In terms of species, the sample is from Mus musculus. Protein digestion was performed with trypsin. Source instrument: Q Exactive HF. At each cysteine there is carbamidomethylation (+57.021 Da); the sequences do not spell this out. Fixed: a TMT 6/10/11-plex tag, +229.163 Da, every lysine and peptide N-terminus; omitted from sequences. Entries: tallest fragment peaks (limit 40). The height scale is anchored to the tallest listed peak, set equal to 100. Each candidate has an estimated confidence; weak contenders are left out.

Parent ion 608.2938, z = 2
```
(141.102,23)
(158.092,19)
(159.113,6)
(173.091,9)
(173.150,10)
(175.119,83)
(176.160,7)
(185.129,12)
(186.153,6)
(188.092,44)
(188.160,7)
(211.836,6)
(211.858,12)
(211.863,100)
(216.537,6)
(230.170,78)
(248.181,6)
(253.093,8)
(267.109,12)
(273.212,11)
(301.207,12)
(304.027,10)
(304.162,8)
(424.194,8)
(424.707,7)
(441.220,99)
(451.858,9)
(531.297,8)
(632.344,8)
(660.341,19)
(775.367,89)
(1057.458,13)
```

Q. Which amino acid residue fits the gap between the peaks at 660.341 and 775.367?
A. With a residue mass of 115.027, aspartate (D) matches the gap of 115.026.

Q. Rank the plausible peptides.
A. ATEEDHER, probability 99%

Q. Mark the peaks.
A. 158.092 is y1-NH3, 175.119 is y1, 230.170 is cleaved tag, 253.093 is int. DH, 267.109 is int. HE, 273.212 is a1, 301.207 is b1, 304.162 is y2, 424.194 is y3-NH3, 441.220 is y3, 531.297 is b3, 632.344 is a4, 660.341 is b4, 775.367 is b5